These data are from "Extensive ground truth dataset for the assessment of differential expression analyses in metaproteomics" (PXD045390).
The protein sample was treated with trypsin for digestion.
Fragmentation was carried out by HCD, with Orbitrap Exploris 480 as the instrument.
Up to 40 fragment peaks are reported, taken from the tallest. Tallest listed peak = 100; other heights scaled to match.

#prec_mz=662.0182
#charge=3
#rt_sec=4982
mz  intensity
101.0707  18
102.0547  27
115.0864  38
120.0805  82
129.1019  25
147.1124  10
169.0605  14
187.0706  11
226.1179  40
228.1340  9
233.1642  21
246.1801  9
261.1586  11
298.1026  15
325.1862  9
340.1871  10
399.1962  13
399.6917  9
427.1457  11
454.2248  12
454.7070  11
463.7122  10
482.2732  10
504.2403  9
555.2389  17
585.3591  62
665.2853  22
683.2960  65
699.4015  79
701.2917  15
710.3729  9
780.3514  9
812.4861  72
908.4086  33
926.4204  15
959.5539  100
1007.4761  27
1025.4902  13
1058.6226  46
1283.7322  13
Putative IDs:
* EGEEKQPQVFINPEIVK	99%
Precursor error: +0.7 ppm | Intensity explained: 90% | Cleavages seen: 9 of 16 | Precursor neutral mass: 1983.033 Da | Order taken from the database: E1-G2, E3-Q6, P7-Q8, P13-I15
Fragment assignments: [(101.0707, "immonium Q"), (102.0547, "a1"), (120.0805, "immonium F"), (129.1019, "y1-H2O"), (147.1124, "y1"), (169.0605, "b2-H2O"), (187.0706, "b2"), (226.1179, "int QP"), (228.1340, "int QV"), (233.1642, "int FI-CO"), (246.1801, "y2"), (261.1586, "int FI"), (298.1026, "b3-H2O"), (325.1862, "int PQV"), (340.1871, "int PEI"), (427.1457, "b4-H2O"), (454.2248, "int INPE"), (454.7070, "b8-H2O^2"), (463.7122, "b8^2"), (482.2732, "int KQPQ"), (504.2403, "b9-H2O^2"), (555.2389, "b5-H2O"), (585.3591, "y5"), (683.2960, "b6-H2O"), (699.4015, "y6"), (780.3514, "b7-H2O"), (812.4861, "y7"), (908.4086, "b8-H2O"), (926.4204, "b8"), (959.5539, "y8"), (1007.4761, "b9-H2O"), (1025.4902, "b9"), (1058.6226, "y9"), (1283.7322, "y11")]